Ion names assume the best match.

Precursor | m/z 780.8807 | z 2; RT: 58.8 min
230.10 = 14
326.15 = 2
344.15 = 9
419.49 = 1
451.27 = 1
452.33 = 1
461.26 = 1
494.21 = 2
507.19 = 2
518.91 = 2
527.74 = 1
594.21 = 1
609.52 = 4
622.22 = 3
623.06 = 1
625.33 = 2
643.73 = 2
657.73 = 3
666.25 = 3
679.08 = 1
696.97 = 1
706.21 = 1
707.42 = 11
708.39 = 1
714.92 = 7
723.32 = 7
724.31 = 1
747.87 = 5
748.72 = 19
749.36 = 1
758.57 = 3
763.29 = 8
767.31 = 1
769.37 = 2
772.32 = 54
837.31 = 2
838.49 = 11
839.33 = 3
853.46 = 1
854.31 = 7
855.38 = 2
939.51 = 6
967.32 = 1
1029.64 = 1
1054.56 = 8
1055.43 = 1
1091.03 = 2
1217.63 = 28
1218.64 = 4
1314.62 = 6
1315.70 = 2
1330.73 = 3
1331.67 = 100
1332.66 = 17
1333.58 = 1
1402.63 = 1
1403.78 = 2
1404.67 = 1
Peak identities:
| m/z | ion |
|---|---|
| 230.10 | y2 |
| 344.15 | y3 |
| 507.19 | y4 |
| 622.22 | y5 |
| 723.32 | y6 |
| 854.31 | y7 |
| 707.42 | b4 |
| 838.49 | b5 |
| 939.51 | b6 |
| 1054.56 | b7 |
| 1217.63 | b8 |
| 1331.67 | b9 |
| 1314.62 | b9-NH3 |
| 772.32 | p-H2O²⁺ |
| 623.06 | y5 M+1 |
| 708.39 | b4 M+1 |
| 724.31 | y6 M+1 |
| 839.33 | b5 M+1 |
| 855.38 | y7 M+1 |
| 1055.43 | b7 M+1 |
| 1218.64 | b8 M+1 |
| 1315.70 | b9-NH3 M+1 |
| 1332.66 | b9 M+1 |
Putative IDs:
- (tmtpro)-TSTIMTDYNPN, 0.99
Formula: C60[13C]7H106N14[15N]2O24S
Calculated mass: 1559.7462 Da
Precursor mass error: +0.4 ppm
Cleavages seen: 6 of 10
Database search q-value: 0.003
Stretches of unproven order: T1-I4, P10-N11

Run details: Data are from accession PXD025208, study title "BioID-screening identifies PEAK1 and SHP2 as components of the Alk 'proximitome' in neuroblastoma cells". The biological source of the sample is Homo sapiens. Sample details: strain: neuroblastoma cell line expressing inducible ALK-BirA*; material: cells; extract: streptavidin pull-down of biotinylated proteins. The enzyme used for digestion was trypsin. The mass spectrometer used was Orbitrap Fusion Lumos, with CID as the fragmentation method. The fragment scans are low resolution (about ±0.5 m/z).